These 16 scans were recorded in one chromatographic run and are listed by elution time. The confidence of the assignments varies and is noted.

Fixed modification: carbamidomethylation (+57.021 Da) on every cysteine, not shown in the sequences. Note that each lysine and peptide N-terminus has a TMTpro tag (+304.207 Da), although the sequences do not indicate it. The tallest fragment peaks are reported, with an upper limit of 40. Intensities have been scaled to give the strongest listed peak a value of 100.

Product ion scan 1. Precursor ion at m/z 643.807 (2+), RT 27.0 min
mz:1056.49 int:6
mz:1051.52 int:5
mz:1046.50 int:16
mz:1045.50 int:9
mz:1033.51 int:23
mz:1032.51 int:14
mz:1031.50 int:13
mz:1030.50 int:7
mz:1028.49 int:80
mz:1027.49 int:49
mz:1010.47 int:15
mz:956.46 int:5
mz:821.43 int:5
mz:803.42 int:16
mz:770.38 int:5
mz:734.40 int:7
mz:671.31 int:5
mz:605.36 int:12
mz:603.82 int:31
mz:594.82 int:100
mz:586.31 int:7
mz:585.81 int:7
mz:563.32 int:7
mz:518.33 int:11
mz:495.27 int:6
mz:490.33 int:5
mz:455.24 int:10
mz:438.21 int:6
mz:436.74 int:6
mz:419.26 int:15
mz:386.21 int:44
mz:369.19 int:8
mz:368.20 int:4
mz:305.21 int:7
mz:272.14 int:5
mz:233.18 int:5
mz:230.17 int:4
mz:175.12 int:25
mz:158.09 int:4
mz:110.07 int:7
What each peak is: 175.12 y1 | 386.21 y3 | 419.26 b1 | 518.33 b2 | 605.36 b3 | 734.40 b4 | 158.09 y1-NH3 | 272.14 y2-NH3 | 368.20 y3-H2O | 369.19 y3-NH3 | 455.24 y4-H3PO4 | 671.31 y6-H3PO4 | 770.38 y7-H3PO4 | 803.42 b5-H3PO4 | 490.33 a2 | 594.82 prec-H3PO4++ | 305.21 tag ion
Candidate: NVSES[+79.9663]PNR, secure
Matched intensity: 46% | From protein: Peptidyl-prolyl cis-trans isomerase G (PPIG, Q13427) | Order not fixed by the main ion series: P6-N7

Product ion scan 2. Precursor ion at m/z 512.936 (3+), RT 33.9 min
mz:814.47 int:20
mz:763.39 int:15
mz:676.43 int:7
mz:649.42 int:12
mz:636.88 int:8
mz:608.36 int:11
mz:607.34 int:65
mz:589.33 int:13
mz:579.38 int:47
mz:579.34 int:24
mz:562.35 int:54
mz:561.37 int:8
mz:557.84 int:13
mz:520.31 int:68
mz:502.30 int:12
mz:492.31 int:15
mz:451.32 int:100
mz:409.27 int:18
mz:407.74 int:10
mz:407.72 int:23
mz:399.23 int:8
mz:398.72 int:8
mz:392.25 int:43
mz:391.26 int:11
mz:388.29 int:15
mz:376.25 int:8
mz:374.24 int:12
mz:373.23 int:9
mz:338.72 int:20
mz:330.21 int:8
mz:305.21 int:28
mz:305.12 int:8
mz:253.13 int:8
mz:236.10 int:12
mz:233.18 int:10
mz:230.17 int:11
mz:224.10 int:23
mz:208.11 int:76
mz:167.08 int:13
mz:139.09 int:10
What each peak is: 451.32 y1 | 579.38 y2 | 676.43 y3 | 338.72 y3++ | 392.25 b1 | 520.31 b2 | 607.34 b3 | 561.37 y2-H2O | 562.35 y2-NH3 | 330.21 y3-NH3++ | 373.23 y4-H3PO4++ | 502.30 b2-H2O | 589.33 b3-H2O | 763.39 b5-H3PO4 | 492.31 a2 | 579.34 a3 | 305.21 tag ion
Candidate: SQSSS[+79.9663]PQK, probable
Matched intensity: 61% | From protein: Serine/arginine-rich splicing factor 12 (SRSF12, Q8WXF0) | Order not fixed by the main ion series: S4-S5

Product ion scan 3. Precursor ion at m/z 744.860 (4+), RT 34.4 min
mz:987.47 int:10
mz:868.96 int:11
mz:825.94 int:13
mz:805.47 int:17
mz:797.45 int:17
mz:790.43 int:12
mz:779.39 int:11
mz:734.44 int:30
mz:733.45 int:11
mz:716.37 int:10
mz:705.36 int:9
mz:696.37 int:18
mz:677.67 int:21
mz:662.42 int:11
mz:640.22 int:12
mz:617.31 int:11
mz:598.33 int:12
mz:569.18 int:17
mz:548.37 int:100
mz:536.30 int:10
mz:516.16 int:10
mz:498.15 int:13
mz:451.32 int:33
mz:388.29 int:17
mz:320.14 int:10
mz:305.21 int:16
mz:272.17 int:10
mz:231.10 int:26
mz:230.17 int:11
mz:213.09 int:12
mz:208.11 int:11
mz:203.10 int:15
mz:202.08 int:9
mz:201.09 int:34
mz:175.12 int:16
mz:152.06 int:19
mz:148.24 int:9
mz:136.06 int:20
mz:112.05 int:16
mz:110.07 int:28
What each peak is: 175.12 y1 | 272.17 y2 | 598.33 y5 | 868.96 y14++ | 536.30 b3 | 779.39 b6-H3PO4 | 110.07 imm H | 305.21 tag ion
Candidate: GSSSSS[+79.9663]PEHSASSDSTKAPQTPR, uncertain; alternatively GSSSS[+79.9663]SPEHSASSDSTKAPQTPR, outside chance; alternatively GSSS[+79.9663]SSPEHSASSDSTKAPQTPR, outside chance
Too few site-determining ions to place the modification firmly.
From protein: Ubiquitin carboxyl-terminal hydrolase 36 (USP36, Q9P275)

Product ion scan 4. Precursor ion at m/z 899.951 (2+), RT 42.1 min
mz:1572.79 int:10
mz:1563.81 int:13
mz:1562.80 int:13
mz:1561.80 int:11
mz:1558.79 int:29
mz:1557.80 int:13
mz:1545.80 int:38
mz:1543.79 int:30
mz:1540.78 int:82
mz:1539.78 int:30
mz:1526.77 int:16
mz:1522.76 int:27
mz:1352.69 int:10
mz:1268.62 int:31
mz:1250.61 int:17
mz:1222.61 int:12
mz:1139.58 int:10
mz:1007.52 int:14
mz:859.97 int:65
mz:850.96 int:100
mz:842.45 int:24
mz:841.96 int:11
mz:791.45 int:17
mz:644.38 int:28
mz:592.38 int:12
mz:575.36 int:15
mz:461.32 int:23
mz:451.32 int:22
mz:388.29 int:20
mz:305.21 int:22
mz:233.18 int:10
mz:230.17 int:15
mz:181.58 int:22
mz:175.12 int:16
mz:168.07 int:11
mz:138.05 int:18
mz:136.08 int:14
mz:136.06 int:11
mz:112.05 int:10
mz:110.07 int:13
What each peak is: 451.32 y1 | 461.32 b1 | 575.36 b2 | 644.38 b3-H3PO4 | 791.45 b4-H3PO4 | 1007.52 b6-H3PO4 | 1250.61 b8-H3PO4 | 850.96 prec-H3PO4++ | 305.21 tag ion
Candidate: RNS[+79.9663]FSENEK, favoured; alternatively RNSFS[+79.9663]ENEK, outside chance
Too few site-determining ions to place the modification firmly.
From protein: Pre-mRNA-splicing factor CWC22 homolog (CWC22, Q9HCG8)

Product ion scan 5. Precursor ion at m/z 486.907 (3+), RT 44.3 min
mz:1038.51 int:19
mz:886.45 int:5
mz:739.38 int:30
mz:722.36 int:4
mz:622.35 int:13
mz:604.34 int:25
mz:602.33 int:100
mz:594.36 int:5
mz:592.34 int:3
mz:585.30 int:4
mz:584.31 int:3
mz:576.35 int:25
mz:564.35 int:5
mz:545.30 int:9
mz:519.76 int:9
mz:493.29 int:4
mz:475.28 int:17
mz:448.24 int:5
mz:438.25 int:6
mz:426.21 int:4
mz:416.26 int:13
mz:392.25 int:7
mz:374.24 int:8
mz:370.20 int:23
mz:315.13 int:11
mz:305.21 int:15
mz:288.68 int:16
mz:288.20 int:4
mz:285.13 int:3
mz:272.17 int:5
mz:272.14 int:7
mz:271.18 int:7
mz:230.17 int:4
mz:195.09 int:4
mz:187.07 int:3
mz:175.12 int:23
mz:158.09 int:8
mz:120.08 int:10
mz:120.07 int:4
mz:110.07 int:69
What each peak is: 175.12 y1 | 288.20 y2 | 416.26 y3 | 545.30 y4 | 602.33 y5 | 739.38 y6 | 370.20 y6++ | 886.45 y7 | 392.25 b1 | 158.09 y1-NH3 | 271.18 y2-NH3 | 584.31 y5-H2O | 585.30 y5-NH3 | 722.36 y6-NH3 | 475.28 b2-H3PO4 | 622.35 b3-H3PO4 | 187.07 GE internal | 195.09 HG internal | 285.13 FH internal | 315.13 GEQ internal | 110.07 imm H | 120.08 imm F | 305.21 tag ion
Candidate: ST[+79.9663]FHGEQLR, favoured; alternatively S[+79.9663]TFHGEQLR, outside chance
Too few site-determining ions to place the modification firmly.
From protein: Serine/threonine-protein kinase MARK1 (MARK1, Q9P0L2)

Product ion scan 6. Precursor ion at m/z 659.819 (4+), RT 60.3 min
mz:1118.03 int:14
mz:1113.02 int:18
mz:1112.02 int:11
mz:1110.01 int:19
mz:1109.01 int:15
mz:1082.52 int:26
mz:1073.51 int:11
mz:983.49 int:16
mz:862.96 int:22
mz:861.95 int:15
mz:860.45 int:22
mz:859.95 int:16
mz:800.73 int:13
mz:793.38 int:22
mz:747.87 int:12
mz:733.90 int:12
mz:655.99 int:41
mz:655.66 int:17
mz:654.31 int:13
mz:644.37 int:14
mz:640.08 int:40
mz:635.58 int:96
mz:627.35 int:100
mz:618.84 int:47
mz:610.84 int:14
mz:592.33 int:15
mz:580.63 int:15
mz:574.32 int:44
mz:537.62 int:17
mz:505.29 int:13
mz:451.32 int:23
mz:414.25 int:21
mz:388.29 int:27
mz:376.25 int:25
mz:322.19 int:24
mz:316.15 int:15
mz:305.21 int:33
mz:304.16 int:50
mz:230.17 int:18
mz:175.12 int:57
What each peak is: 175.12 y1 | 304.16 y2 | 655.66 y13+++ | 376.25 b1 | 505.29 b2 | 574.32 b3-H3PO4 | 305.21 tag ion
Candidate: AES[+79.9663]PEEVACRKEEEER, probable
Matched intensity: 23% | From protein: E3 ubiquitin-protein ligase HUWE1 (HUWE1, Q7Z6Z7) | Order not fixed by the main ion series: P4-E14

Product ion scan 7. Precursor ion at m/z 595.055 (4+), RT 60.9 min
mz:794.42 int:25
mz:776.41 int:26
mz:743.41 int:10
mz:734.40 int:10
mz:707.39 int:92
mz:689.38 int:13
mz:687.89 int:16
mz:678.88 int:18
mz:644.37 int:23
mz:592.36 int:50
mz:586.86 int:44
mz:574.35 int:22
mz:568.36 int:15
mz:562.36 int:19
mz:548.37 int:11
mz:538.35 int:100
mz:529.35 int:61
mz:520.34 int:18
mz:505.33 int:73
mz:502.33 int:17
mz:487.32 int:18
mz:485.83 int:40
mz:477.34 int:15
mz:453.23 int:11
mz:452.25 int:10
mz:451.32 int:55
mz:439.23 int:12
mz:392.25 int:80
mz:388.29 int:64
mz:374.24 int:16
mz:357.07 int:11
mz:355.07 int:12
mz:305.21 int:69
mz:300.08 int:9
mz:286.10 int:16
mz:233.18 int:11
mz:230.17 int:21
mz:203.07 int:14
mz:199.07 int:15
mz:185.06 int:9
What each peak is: 451.32 y1 | 538.35 y2 | 485.83 y3++ | 529.35 y4++ | 586.86 y5++ | 644.37 y6++ | 392.25 b1 | 505.33 b2 | 592.36 b3 | 707.39 b4 | 794.42 b5 | 520.34 y2-H2O | 678.88 y7-H3PO4++ | 743.41 y8-H3PO4++ | 487.32 b2-H2O | 574.35 b3-H2O | 689.38 b4-H2O | 776.41 b5-H2O | 477.34 a2 | 185.06 SD-H2O internal | 203.07 SD internal | 305.21 tag ion
Candidate: SLSDSES[+79.9663]DDSKSK, probable; alternatively SLSDS[+79.9663]ESDDSKSK, outside chance
Too few site-determining ions to place the modification firmly.
Matched intensity: 75% | From protein: Chromobox protein homolog 3 (CBX3, Q13185) | Order not fixed by the main ion series: E6-S7

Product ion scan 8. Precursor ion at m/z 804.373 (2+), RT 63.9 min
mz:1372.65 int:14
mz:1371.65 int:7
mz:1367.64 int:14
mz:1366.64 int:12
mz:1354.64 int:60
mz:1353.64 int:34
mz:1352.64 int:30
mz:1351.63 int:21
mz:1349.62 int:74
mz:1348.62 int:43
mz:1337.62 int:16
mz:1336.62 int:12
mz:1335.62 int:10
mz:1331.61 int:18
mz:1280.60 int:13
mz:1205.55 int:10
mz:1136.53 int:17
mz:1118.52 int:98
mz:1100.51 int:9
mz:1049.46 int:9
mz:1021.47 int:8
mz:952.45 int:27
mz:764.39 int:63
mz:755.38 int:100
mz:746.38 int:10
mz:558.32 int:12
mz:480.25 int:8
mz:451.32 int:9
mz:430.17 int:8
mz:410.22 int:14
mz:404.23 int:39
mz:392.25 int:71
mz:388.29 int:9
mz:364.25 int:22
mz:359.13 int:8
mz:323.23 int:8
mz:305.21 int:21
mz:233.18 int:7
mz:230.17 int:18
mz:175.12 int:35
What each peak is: 175.12 y1 | 404.23 y4 | 952.45 y10 | 392.25 b1 | 1021.47 y11-H3PO4 | 1118.52 y12-H3PO4 | 558.32 b3-H3PO4 | 364.25 a1 | 755.38 prec-H3PO4++ | 305.21 tag ion
Candidate: SPS[+79.9663]FGGASEASAR, probable
Matched intensity: 43% | From protein: Trafficking protein particle complex subunit 12 (TRAPPC12, Q8WVT3) | Order not fixed by the main ion series: P2-S3, F4-E9, A10-A12

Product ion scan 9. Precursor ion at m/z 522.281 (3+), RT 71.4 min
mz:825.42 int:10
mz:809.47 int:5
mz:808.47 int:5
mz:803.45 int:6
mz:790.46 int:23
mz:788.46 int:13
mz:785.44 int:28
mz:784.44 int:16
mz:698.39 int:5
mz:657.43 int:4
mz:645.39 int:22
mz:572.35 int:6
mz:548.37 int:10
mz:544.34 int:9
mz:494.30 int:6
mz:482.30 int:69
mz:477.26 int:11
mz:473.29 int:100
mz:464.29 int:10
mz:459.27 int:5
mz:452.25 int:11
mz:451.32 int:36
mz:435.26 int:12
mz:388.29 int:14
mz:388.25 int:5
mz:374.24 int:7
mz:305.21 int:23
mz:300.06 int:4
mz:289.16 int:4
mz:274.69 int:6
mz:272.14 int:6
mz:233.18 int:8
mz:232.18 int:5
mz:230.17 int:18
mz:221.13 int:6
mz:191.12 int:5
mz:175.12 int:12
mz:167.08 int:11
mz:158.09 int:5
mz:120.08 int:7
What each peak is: 451.32 y1 | 548.37 y2 | 274.69 y2++ | 452.25 b1 | 305.21 tag ion
Candidate: M[+15.9949]IST[+79.9663]PSPK, uncertain; alternatively M[+15.9949]ISTPS[+79.9663]PK, outside chance; alternatively M[+15.9949]IS[+79.9663]TPSPK, outside chance
Too few site-determining ions to place the modification firmly.
From protein: Nuclear cap-binding protein subunit 3 (NCBP3, Q53F19)

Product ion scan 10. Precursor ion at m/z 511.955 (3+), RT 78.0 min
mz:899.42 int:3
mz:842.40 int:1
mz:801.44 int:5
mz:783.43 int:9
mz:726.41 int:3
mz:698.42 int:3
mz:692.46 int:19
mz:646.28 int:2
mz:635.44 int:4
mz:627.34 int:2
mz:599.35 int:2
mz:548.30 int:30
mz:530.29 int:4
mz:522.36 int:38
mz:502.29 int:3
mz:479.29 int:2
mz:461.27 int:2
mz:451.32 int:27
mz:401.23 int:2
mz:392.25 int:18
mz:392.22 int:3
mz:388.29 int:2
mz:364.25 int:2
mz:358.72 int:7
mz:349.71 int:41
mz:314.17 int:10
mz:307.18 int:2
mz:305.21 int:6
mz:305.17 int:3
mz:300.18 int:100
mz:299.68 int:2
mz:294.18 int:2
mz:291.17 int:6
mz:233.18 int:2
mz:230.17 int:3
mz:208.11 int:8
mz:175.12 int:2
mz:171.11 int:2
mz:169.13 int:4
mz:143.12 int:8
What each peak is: 451.32 y1 | 522.36 y2 | 635.44 y3 | 692.46 y4 | 392.25 b1 | 646.28 b3 | 842.40 b5 | 899.42 b6 | 461.27 b2-H2O | 548.30 b3-H3PO4 | 801.44 b6-H3PO4 | 364.25 a1 | 305.21 tag ion
Candidate: SSS[+79.9663]PVGLAK, favoured; alternatively SS[+79.9663]SPVGLAK, outside chance
Too few site-determining ions to place the modification firmly.
From protein: Eukaryotic translation initiation factor 4E transporter (EIF4ENIF1, Q9NRA8)

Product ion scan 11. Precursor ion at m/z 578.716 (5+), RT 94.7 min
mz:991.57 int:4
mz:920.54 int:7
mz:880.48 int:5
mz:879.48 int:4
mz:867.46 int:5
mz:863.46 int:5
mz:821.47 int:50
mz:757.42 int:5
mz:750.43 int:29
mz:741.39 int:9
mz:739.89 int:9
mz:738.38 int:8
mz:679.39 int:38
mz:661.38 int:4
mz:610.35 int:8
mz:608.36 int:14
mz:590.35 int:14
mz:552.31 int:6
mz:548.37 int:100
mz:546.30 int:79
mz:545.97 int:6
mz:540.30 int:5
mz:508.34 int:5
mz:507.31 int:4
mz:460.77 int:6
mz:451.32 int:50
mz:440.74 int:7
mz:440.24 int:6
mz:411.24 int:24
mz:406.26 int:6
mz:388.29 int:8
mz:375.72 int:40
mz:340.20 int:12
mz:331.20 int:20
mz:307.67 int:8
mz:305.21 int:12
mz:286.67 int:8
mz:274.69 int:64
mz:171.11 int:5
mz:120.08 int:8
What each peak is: 451.32 y1 | 548.37 y2 | 274.69 y2++ | 406.26 b1 | 507.31 b2 | 608.36 b3 | 679.39 b4 | 750.43 b5 | 821.47 b6 | 920.54 b7 | 991.57 b8 | 590.35 b3-H2O | 661.38 b4-H2O | 171.11 AV internal | 305.21 tag ion
Candidate: TTTAAAVASTGPSSRS[+79.9663]PSTLLPK, outside chance; alternatively TTTAAAVASTGPSSRSPS[+79.9663]TLLPK, outside chance; alternatively TTTAAAVAS[+79.9663]TGPSSRSPSTLLPK, outside chance; alternatively TTTAAAVASTGPS[+79.9663]SRSPSTLLPK, outside chance
Too few site-determining ions to place the modification firmly.

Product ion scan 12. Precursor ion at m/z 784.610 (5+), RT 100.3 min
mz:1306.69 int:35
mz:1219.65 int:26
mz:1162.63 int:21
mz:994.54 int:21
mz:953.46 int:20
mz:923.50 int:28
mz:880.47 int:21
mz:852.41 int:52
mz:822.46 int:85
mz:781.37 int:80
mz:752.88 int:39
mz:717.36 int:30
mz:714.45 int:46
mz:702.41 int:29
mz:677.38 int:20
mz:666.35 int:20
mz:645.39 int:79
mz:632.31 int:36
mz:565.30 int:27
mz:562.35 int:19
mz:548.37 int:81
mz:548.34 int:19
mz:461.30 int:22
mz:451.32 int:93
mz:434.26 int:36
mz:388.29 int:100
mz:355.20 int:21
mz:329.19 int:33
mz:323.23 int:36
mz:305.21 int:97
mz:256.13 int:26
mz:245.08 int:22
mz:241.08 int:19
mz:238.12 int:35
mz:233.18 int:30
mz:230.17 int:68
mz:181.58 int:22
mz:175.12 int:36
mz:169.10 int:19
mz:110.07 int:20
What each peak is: 175.12 y1 | 822.46 y7 | 923.50 y8 | 994.54 y9 | 1162.63 y11 | 1219.65 y12 | 1306.69 y13 | 880.47 y18++ | 632.31 b9++ | 717.36 b11++ | 752.88 b12++ | 238.12 PAS-H2O internal | 256.13 PAS internal | 355.20 AVSP internal | 110.07 imm H | 305.21 tag ion
Candidate: AHSS[+79.9663]PASLQLGAVSPGTLTPTGVVSGPAATPTAQHLR, uncertain; alternatively AHS[+79.9663]SPASLQLGAVSPGTLTPTGVVSGPAATPTAQHLR, outside chance; alternatively AHSSPAS[+79.9663]LQLGAVSPGTLTPTGVVSGPAATPTAQHLR, outside chance
Too few site-determining ions to place the modification firmly.
From protein: Transcriptional coactivator YAP1 (YAP1, P46937)
Apparently also in the isolation window: EMTDATNEEETEIKEDTKVPS[+79.9663]PK [z=5] - 451.32 y1 | 548.37 y2 | 565.30 b2 | 666.35 b3 | 781.37 b4 | 852.41 b5 | 953.46 b6

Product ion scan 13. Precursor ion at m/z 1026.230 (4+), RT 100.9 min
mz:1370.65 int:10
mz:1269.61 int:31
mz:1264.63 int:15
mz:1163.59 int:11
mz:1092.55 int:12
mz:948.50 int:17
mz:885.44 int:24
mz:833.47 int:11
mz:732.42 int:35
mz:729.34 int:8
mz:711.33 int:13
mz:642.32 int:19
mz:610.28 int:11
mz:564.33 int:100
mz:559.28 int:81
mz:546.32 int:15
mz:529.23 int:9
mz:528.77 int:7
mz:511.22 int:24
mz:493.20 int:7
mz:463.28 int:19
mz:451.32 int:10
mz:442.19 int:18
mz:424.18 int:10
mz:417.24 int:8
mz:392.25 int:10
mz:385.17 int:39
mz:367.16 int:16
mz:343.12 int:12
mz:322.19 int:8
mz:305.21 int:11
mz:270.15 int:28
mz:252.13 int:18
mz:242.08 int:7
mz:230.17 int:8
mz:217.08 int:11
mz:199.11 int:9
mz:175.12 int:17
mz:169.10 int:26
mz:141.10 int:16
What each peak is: 175.12 y1 | 559.28 y5 | 392.25 b1 | 463.28 b2 | 564.33 b3 | 732.42 b5 | 833.47 b6 | 948.50 b7 | 1092.55 b9 | 1163.59 b10 | 1264.63 b11 | 642.32 y6-H3PO4 | 885.44 y9-H3PO4 | 1269.61 y13-H3PO4 | 1370.65 y14-H3PO4 | 546.32 b3-H2O | 141.10 PA-CO internal | 169.10 PA internal | 199.11 TP internal | 217.08 TD internal | 252.13 ATP-H2O internal | 270.15 ATP internal | 385.17 PATD internal | 442.19 PATDG internal | 529.23 PATDGS internal | 305.21 tag ion
Candidate: SATPATDGSATPATDGSVTPATDGSITPATDGSVT[+79.9663]PATDR, probable
Matched intensity: 80% | From protein: CaM kinase-like vesicle-associated protein (CAMKV, Q8NCB2) | Order not fixed by the main ion series: P4-A5, G8-S9, P12-T35, P36-D39

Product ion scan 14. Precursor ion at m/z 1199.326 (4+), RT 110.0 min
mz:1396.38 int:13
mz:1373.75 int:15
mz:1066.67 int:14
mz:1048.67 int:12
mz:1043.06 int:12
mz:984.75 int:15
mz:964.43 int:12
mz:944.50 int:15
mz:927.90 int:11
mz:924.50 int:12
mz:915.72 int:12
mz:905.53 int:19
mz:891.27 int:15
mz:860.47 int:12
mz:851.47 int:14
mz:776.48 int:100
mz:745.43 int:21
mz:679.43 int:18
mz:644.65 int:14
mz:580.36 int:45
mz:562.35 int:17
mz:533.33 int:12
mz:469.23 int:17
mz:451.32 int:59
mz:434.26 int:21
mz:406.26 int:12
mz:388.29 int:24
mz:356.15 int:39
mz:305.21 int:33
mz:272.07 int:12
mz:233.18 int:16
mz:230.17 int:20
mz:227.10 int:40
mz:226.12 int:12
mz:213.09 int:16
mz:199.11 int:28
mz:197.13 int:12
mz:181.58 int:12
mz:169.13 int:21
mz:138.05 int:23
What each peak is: 451.32 y1 | 580.36 y2 | 679.43 y3 | 776.48 y4 | 905.53 y5 | 1373.75 y9 | 434.26 b1 | 533.33 b2 | 1066.67 b4 | 562.35 b5++ | 1048.67 b4-H2O | 745.43 b9-H3PO4++ | 851.47 b11-H3PO4++ | 944.50 b13-H3PO4++ | 406.26 a1 | 169.13 PV-CO internal | 197.13 PV internal | 199.11 TP internal | 213.09 PD internal | 226.12 GPA internal | 227.10 PE internal | 356.15 PEE internal | 469.23 PEEL internal | 305.21 tag ion
Candidate: EVTKGPAES[+79.9663]PDEGITTTEGEGECEQTPEELEPVEK, probable
Matched intensity: 72% | From protein: Microtubule-associated protein 1B (MAP1B, P46821) | Order not fixed by the main ion series: T3-K4, P6-T26, P27-L30

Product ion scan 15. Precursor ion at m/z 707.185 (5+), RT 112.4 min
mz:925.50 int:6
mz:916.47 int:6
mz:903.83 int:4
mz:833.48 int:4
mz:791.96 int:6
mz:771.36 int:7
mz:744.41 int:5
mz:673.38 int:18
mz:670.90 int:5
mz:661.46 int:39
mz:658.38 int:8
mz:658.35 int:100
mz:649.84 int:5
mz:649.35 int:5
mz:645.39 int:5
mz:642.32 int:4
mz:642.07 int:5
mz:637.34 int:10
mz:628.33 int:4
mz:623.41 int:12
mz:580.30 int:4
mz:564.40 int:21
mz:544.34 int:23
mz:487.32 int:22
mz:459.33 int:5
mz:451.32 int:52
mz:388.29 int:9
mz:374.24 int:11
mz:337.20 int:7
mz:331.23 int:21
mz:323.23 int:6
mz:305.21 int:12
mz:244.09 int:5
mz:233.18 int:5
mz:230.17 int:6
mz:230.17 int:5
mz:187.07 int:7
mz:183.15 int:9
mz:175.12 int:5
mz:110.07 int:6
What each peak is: 451.32 y1 | 564.40 y2 | 661.46 y3 | 331.23 y3++ | 642.32 b3 | 771.36 b4 | 487.32 b2-H3PO4 | 544.34 b3-H3PO4 | 673.38 b4-H3PO4 | 916.47 b6-H3PO4 | 187.07 GE internal | 244.09 QD internal | 305.21 tag ion
Candidate: S[+79.9663]LGEQDQM[+15.9949]TLRPPEKVDLEPLK, probable
Matched intensity: 48% | From protein: Nestin (NES, P48681) | Order not fixed by the main ion series: S1-G3, Q5-E19

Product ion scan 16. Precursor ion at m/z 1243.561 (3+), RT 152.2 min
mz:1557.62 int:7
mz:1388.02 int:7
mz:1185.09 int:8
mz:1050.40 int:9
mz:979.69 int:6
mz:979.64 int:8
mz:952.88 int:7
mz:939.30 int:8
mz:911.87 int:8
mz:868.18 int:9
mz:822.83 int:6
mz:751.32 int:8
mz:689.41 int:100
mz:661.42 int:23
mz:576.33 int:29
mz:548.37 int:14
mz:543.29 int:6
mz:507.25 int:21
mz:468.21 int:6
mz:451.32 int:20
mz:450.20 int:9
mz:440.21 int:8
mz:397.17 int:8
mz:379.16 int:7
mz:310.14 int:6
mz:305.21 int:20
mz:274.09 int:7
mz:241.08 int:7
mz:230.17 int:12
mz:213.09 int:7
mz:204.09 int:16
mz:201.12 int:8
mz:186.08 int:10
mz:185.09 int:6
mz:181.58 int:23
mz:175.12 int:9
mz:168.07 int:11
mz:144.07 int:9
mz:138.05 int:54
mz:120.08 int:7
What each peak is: 175.12 y1 | 507.25 y5 | 751.32 y7 | 576.33 b3 | 689.41 b4 | 1050.40 y10-H3PO4 | 1557.62 y15-H3PO4 | 661.42 a4 | 310.14 PPD internal | 397.17 PPDS internal | 468.21 PPDSA internal | 120.08 imm F | 305.21 tag ion
Candidate: DVGLPPDSASTALSSELESSSFVDS[+79.9663]DEDGSTSR, uncertain

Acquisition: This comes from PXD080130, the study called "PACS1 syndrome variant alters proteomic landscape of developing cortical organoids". Derived from Homo sapiens. Recorded for this sample: material: cortical organoids. The protease here was trypsin. Tandem mass spectra were obtained on Orbitrap Fusion Lumos by means of HCD fragmentation.